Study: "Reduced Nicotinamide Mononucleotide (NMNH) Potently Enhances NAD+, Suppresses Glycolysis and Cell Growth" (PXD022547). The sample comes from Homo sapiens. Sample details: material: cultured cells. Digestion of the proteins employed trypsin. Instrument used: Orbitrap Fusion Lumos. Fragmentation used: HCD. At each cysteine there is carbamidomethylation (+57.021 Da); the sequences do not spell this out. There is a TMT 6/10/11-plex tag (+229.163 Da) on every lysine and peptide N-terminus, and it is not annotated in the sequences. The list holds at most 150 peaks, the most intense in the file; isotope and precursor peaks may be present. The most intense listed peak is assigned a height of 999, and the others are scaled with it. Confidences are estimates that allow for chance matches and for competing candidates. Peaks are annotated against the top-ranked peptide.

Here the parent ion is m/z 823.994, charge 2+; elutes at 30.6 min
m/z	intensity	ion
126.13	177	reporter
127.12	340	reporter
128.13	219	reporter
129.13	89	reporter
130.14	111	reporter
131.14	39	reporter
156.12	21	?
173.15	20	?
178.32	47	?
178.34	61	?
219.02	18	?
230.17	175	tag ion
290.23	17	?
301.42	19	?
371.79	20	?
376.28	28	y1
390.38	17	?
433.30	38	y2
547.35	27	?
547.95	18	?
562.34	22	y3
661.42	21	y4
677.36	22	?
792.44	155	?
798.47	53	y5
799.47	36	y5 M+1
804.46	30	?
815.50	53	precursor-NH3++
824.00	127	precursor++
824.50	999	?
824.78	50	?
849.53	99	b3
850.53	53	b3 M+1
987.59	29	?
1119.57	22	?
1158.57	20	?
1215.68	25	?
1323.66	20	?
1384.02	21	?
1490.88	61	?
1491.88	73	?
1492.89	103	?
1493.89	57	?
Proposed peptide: FKDHVEGK (very strong)
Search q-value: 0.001 | Measured neutral mass: 1645.973 Da